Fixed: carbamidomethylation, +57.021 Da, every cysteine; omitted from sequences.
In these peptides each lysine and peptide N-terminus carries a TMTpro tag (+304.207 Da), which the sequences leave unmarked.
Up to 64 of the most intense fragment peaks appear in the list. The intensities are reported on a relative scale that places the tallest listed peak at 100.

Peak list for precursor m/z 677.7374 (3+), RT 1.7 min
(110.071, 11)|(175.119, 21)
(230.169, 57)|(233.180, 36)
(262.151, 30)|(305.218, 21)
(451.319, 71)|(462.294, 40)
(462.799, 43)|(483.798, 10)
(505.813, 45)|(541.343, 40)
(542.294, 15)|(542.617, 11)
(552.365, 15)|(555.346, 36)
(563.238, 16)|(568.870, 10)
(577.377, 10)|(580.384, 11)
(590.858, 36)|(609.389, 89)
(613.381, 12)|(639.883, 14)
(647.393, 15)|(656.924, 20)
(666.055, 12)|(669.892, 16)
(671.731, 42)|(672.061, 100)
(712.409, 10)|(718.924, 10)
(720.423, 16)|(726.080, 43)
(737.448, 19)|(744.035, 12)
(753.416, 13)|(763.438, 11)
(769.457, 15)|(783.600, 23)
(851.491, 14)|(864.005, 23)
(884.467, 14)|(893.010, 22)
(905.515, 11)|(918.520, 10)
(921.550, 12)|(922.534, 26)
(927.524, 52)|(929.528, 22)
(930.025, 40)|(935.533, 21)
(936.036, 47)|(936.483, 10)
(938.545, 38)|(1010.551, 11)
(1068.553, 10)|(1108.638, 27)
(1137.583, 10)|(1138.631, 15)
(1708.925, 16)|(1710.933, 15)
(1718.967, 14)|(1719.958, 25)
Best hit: KADSVANQGTK
Confidence in the match: 99%
PTMs: only the fixed ones; Calculated mass: 2030.1942 Da; Cleavages seen: 8 of 10; Taxon: Homo sapiens
Matched peaks:
(110.071, 11) = unassigned|(175.119, 21) = unassigned
(230.169, 57) = unassigned|(233.180, 36) = unassigned
(262.151, 30) = unassigned|(305.218, 21) = unassigned
(451.319, 71) = y(1)|(462.294, 40) = b(3)(2+)
(462.799, 43) = b(3)(2+) iso1|(483.798, 10) = unassigned
(505.813, 45) = b(4)(2+)|(541.343, 40) = unassigned
(542.294, 15) = unassigned|(542.617, 11) = unassigned
(552.365, 15) = y(2)|(555.346, 36) = b(5)(2+)
(563.238, 16) = unassigned|(568.870, 10) = unassigned
(577.377, 10) = unassigned|(580.384, 11) = unassigned
(590.858, 36) = b(6)(2+)|(609.389, 89) = y(3)
(613.381, 12) = unassigned|(639.883, 14) = unassigned
(647.393, 15) = unassigned|(656.924, 20) = unassigned
(666.055, 12) = unassigned|(669.892, 16) = unassigned
(671.731, 42) = precursor-H2O(3+)|(672.061, 100) = precursor-NH3(3+)
(712.409, 10) = unassigned|(718.924, 10) = unassigned
(720.423, 16) = y(4)-NH3|(726.080, 43) = unassigned
(737.448, 19) = y(4)|(744.035, 12) = unassigned
(753.416, 13) = unassigned|(763.438, 11) = unassigned
(769.457, 15) = unassigned|(783.600, 23) = unassigned
(851.491, 14) = y(5)|(864.005, 23) = unassigned
(884.467, 14) = unassigned|(893.010, 22) = unassigned
(905.515, 11) = y(6)-NH3|(918.520, 10) = unassigned
(921.550, 12) = unassigned|(922.534, 26) = y(6)
(927.524, 52) = unassigned|(929.528, 22) = unassigned
(930.025, 40) = unassigned|(935.533, 21) = unassigned
(936.036, 47) = unassigned|(936.483, 10) = unassigned
(938.545, 38) = unassigned|(1010.551, 11) = unassigned
(1068.553, 10) = unassigned|(1108.638, 27) = y(8)
(1137.583, 10) = unassigned|(1138.631, 15) = unassigned
(1708.925, 16) = unassigned|(1710.933, 15) = unassigned
(1718.967, 14) = unassigned|(1719.958, 25) = unassigned

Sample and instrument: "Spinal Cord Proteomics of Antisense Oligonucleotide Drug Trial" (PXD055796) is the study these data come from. Sample organism: Homo sapiens. Sample conditions: run type: fraction series; material: spinal cord tissue; extract: high-pH reversed-phase peptide fraction; fraction: 06. The sample was digested using trypsin. The measurements used Orbitrap Astral as the mass spectrometer and HCD for fragmentation.